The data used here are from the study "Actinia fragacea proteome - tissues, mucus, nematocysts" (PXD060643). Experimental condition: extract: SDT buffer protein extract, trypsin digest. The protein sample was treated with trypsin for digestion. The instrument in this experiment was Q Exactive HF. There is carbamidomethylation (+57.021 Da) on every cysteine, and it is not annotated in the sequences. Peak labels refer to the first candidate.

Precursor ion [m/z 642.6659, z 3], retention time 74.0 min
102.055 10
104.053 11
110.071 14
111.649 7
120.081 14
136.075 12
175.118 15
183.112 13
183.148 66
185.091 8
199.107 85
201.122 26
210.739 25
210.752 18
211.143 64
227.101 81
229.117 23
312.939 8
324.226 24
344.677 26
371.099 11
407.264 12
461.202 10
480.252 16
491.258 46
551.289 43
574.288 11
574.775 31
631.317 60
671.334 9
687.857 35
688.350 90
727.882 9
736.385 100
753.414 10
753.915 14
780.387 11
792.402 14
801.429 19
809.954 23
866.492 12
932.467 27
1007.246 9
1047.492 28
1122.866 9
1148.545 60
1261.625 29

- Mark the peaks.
  175.118 (y1), 480.252 (y4), 551.289 (y5), 688.350 (y6), 344.677 (y6^2), 801.429 (y7), 932.467 (y8), 1047.492 (y9), 1148.545 (y10), 574.775 (y10^2), 1261.625 (y11), 631.317 (y11^2), 687.857 (y12^2), 736.385 (y13^2), 229.117 (b2), 201.122 (a2), 183.148 (int. PL-28), 199.107 (int. PE-28), 211.143 (int. PL), 227.101 (int. PE), 324.226 (int. PLL), 461.202 (int. LTDM), 671.334 (int. PLLTDM), 102.055 (Imm-E), 104.053 (Imm-M), 110.071 (Imm-H), 136.075 (Imm-Y)

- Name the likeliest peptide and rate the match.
  LDPEPLLTDMIHAAAYR [near certain]

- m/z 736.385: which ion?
  For m/z 736.385, the assignment is y13^2: the last 13 residues (PLLTDMIHAAAYR), charge 2+.

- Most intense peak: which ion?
  At m/z 736.385: y13^2, corresponding to the last 13 residues (PLLTDMIHAAAYR), charge 2+.